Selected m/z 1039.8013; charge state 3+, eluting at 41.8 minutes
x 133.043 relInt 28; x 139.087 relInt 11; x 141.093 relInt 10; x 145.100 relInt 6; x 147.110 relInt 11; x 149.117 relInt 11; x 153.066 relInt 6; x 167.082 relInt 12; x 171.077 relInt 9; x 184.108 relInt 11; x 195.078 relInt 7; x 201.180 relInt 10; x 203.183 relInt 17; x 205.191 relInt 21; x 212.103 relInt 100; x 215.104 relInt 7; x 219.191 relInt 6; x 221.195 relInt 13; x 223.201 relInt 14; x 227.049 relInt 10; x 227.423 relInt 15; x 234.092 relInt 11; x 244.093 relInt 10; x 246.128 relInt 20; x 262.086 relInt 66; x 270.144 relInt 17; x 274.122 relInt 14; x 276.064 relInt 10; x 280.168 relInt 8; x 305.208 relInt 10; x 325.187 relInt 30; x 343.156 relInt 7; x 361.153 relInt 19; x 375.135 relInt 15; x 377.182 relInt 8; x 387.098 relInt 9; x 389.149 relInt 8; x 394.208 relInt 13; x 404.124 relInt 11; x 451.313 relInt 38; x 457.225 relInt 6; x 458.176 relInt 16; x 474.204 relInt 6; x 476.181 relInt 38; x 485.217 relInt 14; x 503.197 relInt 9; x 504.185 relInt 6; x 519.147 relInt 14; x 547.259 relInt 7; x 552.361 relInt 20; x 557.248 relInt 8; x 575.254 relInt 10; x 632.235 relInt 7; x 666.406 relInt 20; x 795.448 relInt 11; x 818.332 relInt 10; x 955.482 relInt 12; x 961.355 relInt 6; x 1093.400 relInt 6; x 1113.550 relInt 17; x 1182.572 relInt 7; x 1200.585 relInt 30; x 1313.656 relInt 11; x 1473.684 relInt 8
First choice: TC[Carbamidomethyl]VDVNEC[Carbamidomethyl]DLNPNIC[Carbamidomethyl]LSGTC[Carbamidomethyl]ENTK[iTRAQ8plex], near certain, 99%
Elemental formula: C117[13C]7H205N36[15N]O48S4
Precursor mass error: -0.2 ppm
Bond coverage: 15 of 23
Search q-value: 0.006
Marked peaks:
x 133.043 relInt 28 ann Imm-C(cam); x 139.087 relInt 11 ann none; x 141.093 relInt 10 ann none; x 145.100 relInt 6 ann none; x 147.110 relInt 11 ann none; x 149.117 relInt 11 ann none; x 153.066 relInt 6 ann none; x 167.082 relInt 12 ann none; x 171.077 relInt 9 ann none; x 184.108 relInt 11 ann none; x 195.078 relInt 7 ann none; x 201.180 relInt 10 ann none; x 203.183 relInt 17 ann none; x 205.191 relInt 21 ann none; x 212.103 relInt 100 ann none; x 215.104 relInt 7 ann none; x 219.191 relInt 6 ann none; x 221.195 relInt 13 ann none; x 223.201 relInt 14 ann none; x 227.049 relInt 10 ann none; x 227.423 relInt 15 ann none; x 234.092 relInt 11 ann a2; x 244.093 relInt 10 ann none; x 246.128 relInt 20 ann none; x 262.086 relInt 66 ann b2; x 270.144 relInt 17 ann none; x 274.122 relInt 14 ann none; x 276.064 relInt 10 ann none; x 280.168 relInt 8 ann none; x 305.208 relInt 10 ann none; x 325.187 relInt 30 ann internal-LNP; x 343.156 relInt 7 ann none; x 361.153 relInt 19 ann b3; x 375.135 relInt 15 ann internal-C[Carbamidomethyl]VD; x 377.182 relInt 8 ann none; x 387.098 relInt 9 ann none; x 389.149 relInt 8 ann internal-C[Carbamidomethyl]DL; x 394.208 relInt 13 ann none; x 404.124 relInt 11 ann internal-NEC[Carbamidomethyl]; x 451.313 relInt 38 ann y1; x 457.225 relInt 6 ann none; x 458.176 relInt 16 ann b4-H2O; x 474.204 relInt 6 ann none; x 476.181 relInt 38 ann b4; x 485.217 relInt 14 ann internal-PNIC[Carbamidomethyl]; x 503.197 relInt 9 ann none; x 504.185 relInt 6 ann none; x 519.147 relInt 14 ann internal-NEC[Carbamidomethyl]D; x 547.259 relInt 7 ann none; x 552.361 relInt 20 ann y2; x 557.248 relInt 8 ann b5-H2O; x 575.254 relInt 10 ann b5; x 632.235 relInt 7 ann none; x 666.406 relInt 20 ann y3; x 795.448 relInt 11 ann y4; x 818.332 relInt 10 ann b7; x 955.482 relInt 12 ann y5; x 961.355 relInt 6 ann b8-NH3; x 1093.400 relInt 6 ann b9; x 1113.550 relInt 17 ann y7; x 1182.572 relInt 7 ann y8-H2O; x 1200.585 relInt 30 ann y8; x 1313.656 relInt 11 ann y9; x 1473.684 relInt 8 ann y10

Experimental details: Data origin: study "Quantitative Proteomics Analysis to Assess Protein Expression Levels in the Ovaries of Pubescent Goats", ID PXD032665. The sample comes from Capra hircus. The sample: strain: Anhui white goat; material: ovary; itraq mix: prepubertal and pubertal ovaries. The sample was digested using trypsin. The measurements were made on Q Exactive HF.